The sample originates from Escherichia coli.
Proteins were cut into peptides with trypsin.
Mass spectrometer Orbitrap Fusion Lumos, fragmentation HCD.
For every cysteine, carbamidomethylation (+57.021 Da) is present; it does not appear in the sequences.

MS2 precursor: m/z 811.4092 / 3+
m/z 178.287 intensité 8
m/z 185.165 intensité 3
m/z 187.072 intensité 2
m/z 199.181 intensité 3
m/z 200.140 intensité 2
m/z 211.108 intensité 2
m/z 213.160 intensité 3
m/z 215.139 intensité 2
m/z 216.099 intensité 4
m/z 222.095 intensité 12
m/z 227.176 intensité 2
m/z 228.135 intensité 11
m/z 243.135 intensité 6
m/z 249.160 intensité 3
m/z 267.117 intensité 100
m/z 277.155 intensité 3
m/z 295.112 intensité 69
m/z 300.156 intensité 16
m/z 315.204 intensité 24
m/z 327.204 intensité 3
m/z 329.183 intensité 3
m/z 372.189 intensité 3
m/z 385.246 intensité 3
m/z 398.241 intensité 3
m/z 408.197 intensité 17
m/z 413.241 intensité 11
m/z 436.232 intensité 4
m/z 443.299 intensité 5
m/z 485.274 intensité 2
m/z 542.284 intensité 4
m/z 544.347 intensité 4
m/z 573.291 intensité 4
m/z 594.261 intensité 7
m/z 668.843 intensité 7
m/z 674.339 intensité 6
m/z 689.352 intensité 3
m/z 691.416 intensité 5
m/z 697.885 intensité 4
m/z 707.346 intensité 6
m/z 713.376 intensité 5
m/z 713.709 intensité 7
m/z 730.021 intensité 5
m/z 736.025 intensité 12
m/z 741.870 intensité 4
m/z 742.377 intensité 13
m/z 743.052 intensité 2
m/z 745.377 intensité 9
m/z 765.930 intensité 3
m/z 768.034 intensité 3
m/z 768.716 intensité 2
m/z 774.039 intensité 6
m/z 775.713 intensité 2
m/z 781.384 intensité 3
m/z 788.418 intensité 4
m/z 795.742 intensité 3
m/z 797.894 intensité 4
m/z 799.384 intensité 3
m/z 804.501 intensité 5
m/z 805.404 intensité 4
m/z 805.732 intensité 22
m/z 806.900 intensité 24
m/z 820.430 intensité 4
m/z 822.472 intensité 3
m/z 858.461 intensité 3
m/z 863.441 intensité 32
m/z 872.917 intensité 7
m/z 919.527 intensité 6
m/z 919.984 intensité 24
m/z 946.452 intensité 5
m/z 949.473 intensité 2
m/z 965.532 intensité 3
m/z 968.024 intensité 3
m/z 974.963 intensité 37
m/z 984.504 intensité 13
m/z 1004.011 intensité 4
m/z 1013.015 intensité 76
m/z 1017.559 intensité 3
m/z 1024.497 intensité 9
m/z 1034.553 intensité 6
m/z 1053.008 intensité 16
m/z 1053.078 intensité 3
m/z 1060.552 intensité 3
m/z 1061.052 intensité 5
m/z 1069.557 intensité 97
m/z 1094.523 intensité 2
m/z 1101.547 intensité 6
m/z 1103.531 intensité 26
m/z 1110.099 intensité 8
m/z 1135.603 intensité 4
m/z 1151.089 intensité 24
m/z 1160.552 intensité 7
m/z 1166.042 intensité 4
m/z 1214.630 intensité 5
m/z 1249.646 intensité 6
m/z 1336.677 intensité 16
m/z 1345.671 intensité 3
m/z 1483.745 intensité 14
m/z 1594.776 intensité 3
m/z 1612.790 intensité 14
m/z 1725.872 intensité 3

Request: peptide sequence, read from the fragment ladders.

The 3+ precursor at m/z 811.4092 corresponds to a neutral mass of 2431.206 Da.

Stepping through the y ions from the C-terminus, beginning from water plus a proton (19.018):
y 315.204: +296.186 = a stretch that the mass alone does not identify
y 443.299: +128.095 = K
y 544.347: +101.048 = T
y 691.416: +147.069 = F
y 804.501: +113.085 = L/I
y 919.527: +115.026 = D
y 1034.553: +115.026 = D
y 1135.603: +101.050 = T
y 1249.646: +114.043 = N
y 1336.677: +87.031 = S
y 1483.745: +147.068 = F
y 1612.790: +129.045 = E
y 1725.872: +113.082 = L/I
Gap from the last y ion to MH+: 706.34 = a stretch that the mass alone does not identify

b series, read from the N-terminus, starting from a proton (1.007):
b2 295.112: +294.105 = a gap, perhaps F + M(+15.99), or M + Y
b3 408.197: +113.085 = L/I
b 594.261: +186.064 = a gap, perhaps W, or A + D, or E + G
b 707.346: +113.085 = L/I
b 820.430: +113.084 = L/I
b 949.473: +129.043 = E

Together the steps give [294.105 Da]L[186.064 Da]LLEFSNTDDLFTK[296.186 Da], with each open stretch written as its mass. Leu and Ile weigh the same, so both are written L.

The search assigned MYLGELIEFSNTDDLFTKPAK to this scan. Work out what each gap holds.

294.105: MY, 294.104 by calculation
186.064: GE, 186.064 by calculation
296.186: PAK, 296.185 by calculation
The peptide's calculated mass is 2431.198 Da.

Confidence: 0.99
Peak identities: 187.072 is GE internal, 199.181 is LI-CO internal, 200.140 is y(2)-H2O, 215.139 is EL-CO internal, 216.099 is NT internal, 227.176 is LI internal, 243.135 is EL internal, 249.160 is YL-CO internal, 267.117 is a(2), 277.155 is YL internal, 295.112 is b(2), 300.156 is LGE internal, 315.204 is y(3), 327.204 is TKP internal, 398.241 is TKPA internal, 408.197 is b(3), 413.241 is LGEL internal, 443.299 is y(4), 544.347 is y(5), 594.261 is b(5), 668.843 is y(12)(2+), 691.416 is y(6), 707.346 is b(6), 713.376 is y(19)(3+), 713.709 is y(19)(3+) iso1, 742.377 is y(13)(2+), 797.894 is y(14)-H2O(2+), 804.501 is y(7), 805.404 is parent-H2O(3+), 805.732 is parent-NH3(3+), 806.900 is y(14)(2+), 820.430 is b(7), 863.441 is y(15)(2+), 919.527 is y(8), 919.984 is y(16)(2+), 949.473 is b(8), 984.504 is y(17)(2+), 1004.011 is y(18)-H2O(2+), 1013.015 is y(18)(2+), 1034.553 is y(9), 1060.552 is y(19)-H2O(2+), 1061.052 is y(19)-NH3(2+), 1069.557 is y(19)(2+), 1135.603 is y(10), 1151.089 is y(20)(2+), 1249.646 is y(11), 1336.677 is y(12), 1483.745 is y(13), 1594.776 is y(14)-H2O, 1612.790 is y(14), 1725.872 is y(15)